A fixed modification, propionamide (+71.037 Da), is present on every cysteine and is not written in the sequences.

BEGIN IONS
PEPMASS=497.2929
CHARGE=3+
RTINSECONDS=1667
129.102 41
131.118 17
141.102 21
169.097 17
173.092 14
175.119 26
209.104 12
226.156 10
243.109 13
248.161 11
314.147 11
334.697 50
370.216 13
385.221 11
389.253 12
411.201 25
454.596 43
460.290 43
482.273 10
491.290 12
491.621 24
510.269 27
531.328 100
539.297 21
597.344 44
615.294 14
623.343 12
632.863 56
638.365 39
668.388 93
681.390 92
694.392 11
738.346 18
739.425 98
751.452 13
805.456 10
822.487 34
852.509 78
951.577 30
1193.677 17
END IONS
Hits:
#1 KPAGGQVLAHAATIR: 0.75
#2 other: 0.25
Observed mass: 1488.857 Da
Labelled peaks:
169.097	b4-17^2
173.092	int(AT)
175.119	y1
209.104	int(AH)
226.156	b2
243.109	int(GGQ)
314.147	int(AGGQ)
334.697	y6^2
370.216	y7^2
389.253	y3
411.201	int(PAGGQ)
454.596	y14^3
460.290	y4
491.290	precursor-18^3
491.621	precursor-17^3
510.269	int(PAGGQV)
531.328	y5
539.297	b6
597.344	y12^2
632.863	y13^2
638.365	b7
668.388	y6
681.390	y14^2
739.425	y7
751.452	b8
805.456	b9-17
822.487	b9
852.509	y8
951.577	y9
1193.677	y12

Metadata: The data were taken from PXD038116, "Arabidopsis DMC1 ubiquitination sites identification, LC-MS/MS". Sample details: organism: Arabidopsis thaliana; material: recombinant DMC1 protein purified from Escherichia coli; treatment: in vitro ubiquitination assay. Proteins were digested with trypsin. Instrument = Orbitrap Fusion Lumos.